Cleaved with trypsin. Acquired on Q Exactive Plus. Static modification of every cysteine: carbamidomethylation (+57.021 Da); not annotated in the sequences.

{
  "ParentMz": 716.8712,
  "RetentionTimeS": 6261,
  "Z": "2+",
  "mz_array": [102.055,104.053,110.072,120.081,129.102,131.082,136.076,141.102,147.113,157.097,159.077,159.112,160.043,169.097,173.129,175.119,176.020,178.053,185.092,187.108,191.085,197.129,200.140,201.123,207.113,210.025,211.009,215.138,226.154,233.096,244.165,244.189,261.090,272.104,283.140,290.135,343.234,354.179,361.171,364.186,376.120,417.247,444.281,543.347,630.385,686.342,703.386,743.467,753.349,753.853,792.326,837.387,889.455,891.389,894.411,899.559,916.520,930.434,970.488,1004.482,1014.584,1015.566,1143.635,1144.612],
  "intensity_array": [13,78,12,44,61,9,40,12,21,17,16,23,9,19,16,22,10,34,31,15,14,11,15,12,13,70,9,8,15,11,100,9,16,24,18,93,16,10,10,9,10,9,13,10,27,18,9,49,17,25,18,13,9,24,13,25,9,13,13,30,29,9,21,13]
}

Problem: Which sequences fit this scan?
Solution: ASMEN[Deamidated]GVLSVTVPK
Estimated probability: 99%

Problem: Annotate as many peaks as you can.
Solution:
* 102.055 = imm E
* 104.053 = imm M
* 129.102 = y1-H2O+
* 131.082 = a2+
* 147.113 = y1+
* 159.077 = b2+
* 226.154 = y2-H2O+
* 244.165 = y2+
* 272.104 = b3-H2O+
* 343.234 = y3+
* 376.120 = int. MEN[Deamidated]
* 444.281 = y4+
* 543.347 = y5+
* 630.385 = y6+
* 743.467 = y7+
* 899.559 = y9+
* 1014.584 = y10+
* 1143.635 = y11+

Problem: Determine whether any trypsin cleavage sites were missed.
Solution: No, none.

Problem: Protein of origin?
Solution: 17.4 kDa class I heat shock protein (HSP17.4A, P19036), residues 128 to 141 (other genes whose proteins hold it: 3).